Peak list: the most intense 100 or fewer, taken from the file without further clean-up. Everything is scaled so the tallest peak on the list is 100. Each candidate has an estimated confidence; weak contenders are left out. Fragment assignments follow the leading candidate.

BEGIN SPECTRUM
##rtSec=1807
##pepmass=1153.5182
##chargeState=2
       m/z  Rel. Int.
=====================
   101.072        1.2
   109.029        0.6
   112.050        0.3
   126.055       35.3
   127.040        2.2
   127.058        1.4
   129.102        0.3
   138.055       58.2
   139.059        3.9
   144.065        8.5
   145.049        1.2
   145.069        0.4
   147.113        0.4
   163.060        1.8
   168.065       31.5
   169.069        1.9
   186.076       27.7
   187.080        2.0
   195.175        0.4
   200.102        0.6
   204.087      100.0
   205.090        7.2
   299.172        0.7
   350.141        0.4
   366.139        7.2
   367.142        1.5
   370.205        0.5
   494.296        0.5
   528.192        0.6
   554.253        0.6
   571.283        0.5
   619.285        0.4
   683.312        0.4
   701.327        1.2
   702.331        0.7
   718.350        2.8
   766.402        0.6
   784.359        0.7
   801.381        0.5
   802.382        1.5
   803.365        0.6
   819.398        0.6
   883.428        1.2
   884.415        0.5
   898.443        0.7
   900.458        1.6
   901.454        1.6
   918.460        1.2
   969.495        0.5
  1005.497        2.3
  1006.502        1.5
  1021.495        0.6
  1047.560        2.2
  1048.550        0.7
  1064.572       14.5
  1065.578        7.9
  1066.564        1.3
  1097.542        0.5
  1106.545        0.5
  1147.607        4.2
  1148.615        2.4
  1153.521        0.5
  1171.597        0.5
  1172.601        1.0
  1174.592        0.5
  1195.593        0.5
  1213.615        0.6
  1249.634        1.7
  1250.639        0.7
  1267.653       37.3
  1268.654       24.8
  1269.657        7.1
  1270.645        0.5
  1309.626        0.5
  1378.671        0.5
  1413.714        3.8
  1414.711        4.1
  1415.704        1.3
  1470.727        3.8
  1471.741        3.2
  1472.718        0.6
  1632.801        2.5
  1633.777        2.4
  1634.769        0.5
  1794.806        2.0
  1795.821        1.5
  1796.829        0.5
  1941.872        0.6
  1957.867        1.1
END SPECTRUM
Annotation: 718.350 b7 | 918.460 b9 +TV | 129.102 y1-18 | 701.327 b7-17 | 802.382 b8-17 | 900.458 b9-18 | 138.055 HexNAc fragment | 144.065 HexNAc fragment | 168.065 HexNAc-2H2O | 186.076 HexNAc-H2O | 204.087 HexNAc | 366.139 HexHexNAc | 1064.572 Y0 | 1267.653 Y1 | 1413.714 Y1+Fuc | 1470.727 Y2 | 1632.801 Y3 | 1794.806 Y4 | 1153.521 precursor(2+) | 200.102 int(AQ) | 101.072 immonium Q | 139.059 HexNAc fragment 13C | 145.069 HexNAc fragment 13C | 169.069 HexNAc-2H2O 13C | 187.080 HexNAc-H2O 13C | 205.090 HexNAc 13C | 367.142 HexHexNAc 13C | 702.331 b7-17 13C | 901.454 b9-18 13C | 1065.578 Y0 13C | 1268.654 Y1 13C | 1269.657 Y1 13C2 | 1414.711 Y1+Fuc 13C | 1415.704 Y1+Fuc 13C2 | 1471.741 Y2 13C | 1795.821 Y4 13C | 1796.829 Y4 13C2
Proposed sequence: VAQASN(+1241.45)FTVK
Estimated confidence: 90%
PTMs: an N-glycan of composition HexNAc3Hex3Fuc1 on N6
Precursor error: +0.5 ppm
Intensity explained: 82%
Backbone bonds with an ion: 2 of 9
Protein: LD29322p (Dmel\CG8507, Q9VH64)
Species: Drosophila melanogaster
Measured neutral mass: 2305.022 Da
Order taken from the database: V1-F7, T8-V9

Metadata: The biological source of the sample is Drosophila melanogaster. Peptides were produced with trypsin as the protease. Which instrument and fragmentation? Q Exactive and HCD.